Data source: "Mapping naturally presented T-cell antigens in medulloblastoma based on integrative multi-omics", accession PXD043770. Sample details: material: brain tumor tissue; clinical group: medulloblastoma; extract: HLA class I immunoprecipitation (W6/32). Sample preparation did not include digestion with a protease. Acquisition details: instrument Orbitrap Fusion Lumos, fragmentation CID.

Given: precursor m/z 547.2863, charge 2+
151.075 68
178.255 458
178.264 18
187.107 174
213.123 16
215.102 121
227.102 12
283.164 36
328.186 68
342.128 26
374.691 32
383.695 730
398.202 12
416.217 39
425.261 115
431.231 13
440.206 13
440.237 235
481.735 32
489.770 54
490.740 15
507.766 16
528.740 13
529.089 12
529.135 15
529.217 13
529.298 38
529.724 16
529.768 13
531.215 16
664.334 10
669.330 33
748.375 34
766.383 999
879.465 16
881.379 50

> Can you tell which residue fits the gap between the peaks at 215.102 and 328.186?
Spacing 113.084 -> leucine or isoleucine (L/I), residue mass 113.084.

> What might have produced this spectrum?
DVIPEDHRL
Confidence: secure
Other contenders: none

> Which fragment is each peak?
a_2 (187.107); b_2 (215.102); internal-PE (227.102); b_3 (328.186); internal-PED (342.128); y_6-H2O++ (374.691); y_6++ (383.695); y_3 (425.261); y_7-H2O++ (431.231); y_7++ (440.237); b_8++ (481.735); y_8++ (489.770); y_5 (669.330); y_6-H2O (748.375); y_6 (766.383); y_7 (879.465)

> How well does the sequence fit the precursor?
The deviation from the calculated m/z of 547.2855 is +1.5 ppm.

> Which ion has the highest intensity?
m/z: 766.383 | Ion: y_6 | Description: the last 6 residues (PEDHRL), charge 1+

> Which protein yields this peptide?
Thioredoxin-interacting protein (TXNIP, Q9H3M7), residues 336 to 344.